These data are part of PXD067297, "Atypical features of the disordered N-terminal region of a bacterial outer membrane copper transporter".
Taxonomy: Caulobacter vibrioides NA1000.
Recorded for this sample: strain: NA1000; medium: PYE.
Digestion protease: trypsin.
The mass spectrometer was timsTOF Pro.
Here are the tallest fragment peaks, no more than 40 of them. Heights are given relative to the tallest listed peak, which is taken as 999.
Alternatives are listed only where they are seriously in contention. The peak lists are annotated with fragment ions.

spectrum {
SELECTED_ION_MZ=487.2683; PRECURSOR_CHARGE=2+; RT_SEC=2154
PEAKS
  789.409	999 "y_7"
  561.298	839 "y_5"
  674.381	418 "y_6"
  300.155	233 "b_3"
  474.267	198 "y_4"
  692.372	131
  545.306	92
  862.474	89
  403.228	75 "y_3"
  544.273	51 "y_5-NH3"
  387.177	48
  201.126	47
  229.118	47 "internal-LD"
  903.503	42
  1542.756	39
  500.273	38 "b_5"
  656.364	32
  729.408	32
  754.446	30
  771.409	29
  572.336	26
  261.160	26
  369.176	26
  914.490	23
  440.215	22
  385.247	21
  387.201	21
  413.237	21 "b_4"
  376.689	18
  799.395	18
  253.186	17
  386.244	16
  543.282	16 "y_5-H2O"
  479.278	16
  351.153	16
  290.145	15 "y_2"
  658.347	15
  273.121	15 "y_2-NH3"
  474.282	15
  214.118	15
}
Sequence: ALDLSALDR
Confidence: confident, 99%
Lower-ranked matches: -
Formula: C41H72N12O15; Mass error: -2.0 ppm; Cleavages seen: 6 of 8; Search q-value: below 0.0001; Order not shown by the fragments: A1-L2, D8-R9